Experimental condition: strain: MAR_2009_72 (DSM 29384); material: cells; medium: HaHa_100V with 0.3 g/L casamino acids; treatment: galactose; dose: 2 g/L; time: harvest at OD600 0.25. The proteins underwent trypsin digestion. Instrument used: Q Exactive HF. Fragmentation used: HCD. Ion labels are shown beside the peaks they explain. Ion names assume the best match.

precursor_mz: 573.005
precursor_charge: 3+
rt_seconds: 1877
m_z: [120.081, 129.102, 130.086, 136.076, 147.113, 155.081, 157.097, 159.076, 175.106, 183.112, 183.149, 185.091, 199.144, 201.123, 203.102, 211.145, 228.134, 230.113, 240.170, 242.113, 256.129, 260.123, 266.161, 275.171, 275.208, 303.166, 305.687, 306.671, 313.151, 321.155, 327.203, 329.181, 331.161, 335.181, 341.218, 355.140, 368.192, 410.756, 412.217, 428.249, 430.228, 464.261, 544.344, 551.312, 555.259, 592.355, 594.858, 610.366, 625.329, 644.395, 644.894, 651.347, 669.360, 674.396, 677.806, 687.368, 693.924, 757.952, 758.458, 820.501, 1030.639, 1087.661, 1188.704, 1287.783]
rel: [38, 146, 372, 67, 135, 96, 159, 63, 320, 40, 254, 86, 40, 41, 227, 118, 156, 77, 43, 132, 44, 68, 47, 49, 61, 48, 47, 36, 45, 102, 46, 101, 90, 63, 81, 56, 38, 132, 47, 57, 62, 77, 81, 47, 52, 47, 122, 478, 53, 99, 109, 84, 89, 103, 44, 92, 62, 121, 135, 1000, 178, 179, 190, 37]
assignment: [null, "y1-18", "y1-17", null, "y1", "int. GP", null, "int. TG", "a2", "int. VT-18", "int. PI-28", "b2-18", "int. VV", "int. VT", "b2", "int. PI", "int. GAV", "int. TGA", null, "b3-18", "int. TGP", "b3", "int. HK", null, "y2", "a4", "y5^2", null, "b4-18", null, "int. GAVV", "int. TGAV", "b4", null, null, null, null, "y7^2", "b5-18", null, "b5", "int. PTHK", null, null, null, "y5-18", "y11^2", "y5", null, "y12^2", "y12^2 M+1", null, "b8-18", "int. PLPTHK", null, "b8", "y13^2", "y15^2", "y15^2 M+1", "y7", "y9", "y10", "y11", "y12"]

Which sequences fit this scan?
TTGAVVTGPIPLPTHKK, probability 0.99

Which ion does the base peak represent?
You are looking at y7 at m/z 820.501, which corresponds to the last 7 residues (PLPTHKK), charge 1+.

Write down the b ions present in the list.
b2, b3, b4, b5 and b8.